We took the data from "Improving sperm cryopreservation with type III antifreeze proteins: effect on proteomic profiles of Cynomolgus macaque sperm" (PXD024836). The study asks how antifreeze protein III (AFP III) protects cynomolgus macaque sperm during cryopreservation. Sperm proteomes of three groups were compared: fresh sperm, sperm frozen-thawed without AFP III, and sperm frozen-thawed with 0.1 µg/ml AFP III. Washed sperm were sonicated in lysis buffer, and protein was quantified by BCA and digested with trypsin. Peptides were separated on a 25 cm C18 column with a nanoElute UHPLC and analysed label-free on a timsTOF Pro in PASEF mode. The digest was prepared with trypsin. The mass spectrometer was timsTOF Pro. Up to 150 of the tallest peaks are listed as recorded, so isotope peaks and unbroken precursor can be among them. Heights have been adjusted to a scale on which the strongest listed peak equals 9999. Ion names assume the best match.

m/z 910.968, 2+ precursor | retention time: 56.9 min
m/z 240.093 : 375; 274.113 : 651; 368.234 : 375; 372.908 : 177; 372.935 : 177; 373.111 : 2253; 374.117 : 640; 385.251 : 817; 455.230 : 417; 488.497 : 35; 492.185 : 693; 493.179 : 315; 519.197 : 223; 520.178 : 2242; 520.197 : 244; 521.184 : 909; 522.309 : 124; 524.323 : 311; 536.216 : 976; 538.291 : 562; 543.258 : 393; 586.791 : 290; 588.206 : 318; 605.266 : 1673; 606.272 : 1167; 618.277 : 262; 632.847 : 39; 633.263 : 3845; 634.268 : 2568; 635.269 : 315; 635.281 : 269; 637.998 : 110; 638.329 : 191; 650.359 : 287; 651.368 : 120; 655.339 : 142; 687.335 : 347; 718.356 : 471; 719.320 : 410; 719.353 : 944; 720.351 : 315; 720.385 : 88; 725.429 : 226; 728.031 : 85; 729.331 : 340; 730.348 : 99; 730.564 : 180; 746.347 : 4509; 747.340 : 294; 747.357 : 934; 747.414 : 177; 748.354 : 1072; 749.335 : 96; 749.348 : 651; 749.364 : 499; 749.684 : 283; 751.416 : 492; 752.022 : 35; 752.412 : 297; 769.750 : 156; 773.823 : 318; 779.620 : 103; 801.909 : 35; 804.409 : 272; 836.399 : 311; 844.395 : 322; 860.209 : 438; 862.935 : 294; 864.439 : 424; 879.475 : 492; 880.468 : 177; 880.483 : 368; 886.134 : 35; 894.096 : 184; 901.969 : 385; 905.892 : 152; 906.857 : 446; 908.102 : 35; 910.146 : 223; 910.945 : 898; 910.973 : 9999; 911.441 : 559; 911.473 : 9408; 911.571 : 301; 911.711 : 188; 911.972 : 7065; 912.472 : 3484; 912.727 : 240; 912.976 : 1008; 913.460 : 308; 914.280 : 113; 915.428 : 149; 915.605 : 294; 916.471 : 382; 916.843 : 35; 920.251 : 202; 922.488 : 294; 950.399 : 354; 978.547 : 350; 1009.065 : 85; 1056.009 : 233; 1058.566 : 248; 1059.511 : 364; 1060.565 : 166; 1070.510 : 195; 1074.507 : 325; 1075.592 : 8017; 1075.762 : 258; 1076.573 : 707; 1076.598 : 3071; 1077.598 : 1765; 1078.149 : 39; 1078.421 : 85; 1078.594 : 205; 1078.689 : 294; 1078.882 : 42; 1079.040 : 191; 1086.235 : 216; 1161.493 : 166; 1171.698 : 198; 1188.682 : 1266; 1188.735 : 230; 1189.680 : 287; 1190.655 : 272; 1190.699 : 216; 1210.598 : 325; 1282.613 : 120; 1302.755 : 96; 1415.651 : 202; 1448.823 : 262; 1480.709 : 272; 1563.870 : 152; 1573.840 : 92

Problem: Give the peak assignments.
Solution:
y3: 385.251
y4: 522.309
y5: 650.359
y6: 751.416
y7: 879.475
y8: 978.547
y9: 1075.592
y9^2: 538.291
y10: 1188.682
y12: 1448.823
y13: 1563.870
b3: 373.111
b4: 520.178
b5: 633.263
b6: 746.347
b9: 1070.510
y9-17: 1058.566
b11-17: 1282.613
a4: 492.185
a5: 605.266
a6: 718.356
p-18^2: 901.969
p^2: 910.973
internal C[Carbamidomethyl]DFL: 536.216
b3 M+1: 374.117
b4 M+1: 521.184
a5 M+1: 606.272
b5 M+1: 634.268
b5 M+2: 635.269
y5 M+1: 651.368
b6 M+1: 747.357
y7 M+1: 880.483
p^2 M+1: 911.473
p^2 M+2: 911.972
p^2 M+3: 912.472
y9 M+1: 1076.598
y9 M+2: 1077.598
y9 M+3: 1078.594
y10 M+1: 1189.680

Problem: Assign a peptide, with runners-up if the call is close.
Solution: PC[Carbamidomethyl]DFLIPVQTQHPIR 0.99

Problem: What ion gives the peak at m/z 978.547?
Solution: Ion: y8. m/z: 978.547. Corresponds to the last 8 residues (VQTQHPIR), charge 1+.

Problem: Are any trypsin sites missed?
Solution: None present.

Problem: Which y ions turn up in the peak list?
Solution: y3, y4, y5, y6, y7, y8, y9, y10, y12 and y13.

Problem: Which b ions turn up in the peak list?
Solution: b3, b4, b5, b6 and b9.